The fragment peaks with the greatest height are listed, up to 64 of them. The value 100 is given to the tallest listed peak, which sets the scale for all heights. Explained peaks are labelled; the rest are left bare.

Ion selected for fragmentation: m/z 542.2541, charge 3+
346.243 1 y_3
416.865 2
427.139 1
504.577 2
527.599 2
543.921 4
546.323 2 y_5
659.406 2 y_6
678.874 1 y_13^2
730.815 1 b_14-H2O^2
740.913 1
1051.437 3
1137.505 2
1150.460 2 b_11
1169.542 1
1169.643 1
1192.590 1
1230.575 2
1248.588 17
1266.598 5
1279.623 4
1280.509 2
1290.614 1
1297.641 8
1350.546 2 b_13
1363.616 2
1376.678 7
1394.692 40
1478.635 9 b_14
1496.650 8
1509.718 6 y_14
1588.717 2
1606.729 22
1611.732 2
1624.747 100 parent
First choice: DDPSQSANLLAEAKK + a calcium ion in place of two protons (+37.947 Da) (site open)
Estimated confidence: uncertain
Not ruled out: none found

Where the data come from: Sampled organism(s): Homo sapiens. Experimental condition: strain: Caco-2; material: cells. Protease: trypsin. Acquired on Q Exactive. Fragments with a clear isotope pattern were recalculated as singly charged ions.